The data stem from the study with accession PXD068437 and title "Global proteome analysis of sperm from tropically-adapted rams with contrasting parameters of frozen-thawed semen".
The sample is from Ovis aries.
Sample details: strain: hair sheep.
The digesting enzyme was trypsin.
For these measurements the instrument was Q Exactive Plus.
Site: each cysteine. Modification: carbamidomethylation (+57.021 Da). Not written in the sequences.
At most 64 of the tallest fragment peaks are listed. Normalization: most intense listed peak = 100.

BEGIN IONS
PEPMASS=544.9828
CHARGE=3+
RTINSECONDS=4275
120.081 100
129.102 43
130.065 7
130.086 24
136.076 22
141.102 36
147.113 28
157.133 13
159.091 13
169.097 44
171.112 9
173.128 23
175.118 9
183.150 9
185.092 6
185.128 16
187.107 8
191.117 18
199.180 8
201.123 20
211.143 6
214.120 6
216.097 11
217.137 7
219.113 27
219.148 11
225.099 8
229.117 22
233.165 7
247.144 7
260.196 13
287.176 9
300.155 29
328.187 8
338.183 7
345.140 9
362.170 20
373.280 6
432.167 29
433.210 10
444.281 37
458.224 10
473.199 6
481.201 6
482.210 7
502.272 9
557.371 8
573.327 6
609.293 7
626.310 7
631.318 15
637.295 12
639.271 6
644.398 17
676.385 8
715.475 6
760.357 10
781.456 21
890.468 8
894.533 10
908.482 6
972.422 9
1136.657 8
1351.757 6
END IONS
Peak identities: 147.113 y1; 260.196 y2; 444.281 y4; 557.371 y5; 644.398 y6; 781.456 y7; 894.533 y8; 1136.657 y10; 1351.757 y12; 676.385 y12^2; 169.097 b2; 626.310 b6; 129.102 y1-H2O; 130.086 y1-NH3; 609.293 b6-NH3; 141.102 a2; 338.183 internal-LHS; 345.140 internal-SQE; 458.224 internal-ISQE
Possible sequences:
  PAISQELLHSLPSLK, very strong
Chemical formula: C74H125N19O22 | Monoisotopic mass: 1631.9247 Da | Mass error: +1.2 ppm | Explained intensity: 36% | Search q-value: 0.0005 | Protein match: Uncharacterized protein (LOC101122400, A0AC11BH10) | Residues: 69-83 | Protein's organism: Ovis aries | Stretches of unproven order: P1-A2, S4-Q5, P12-S13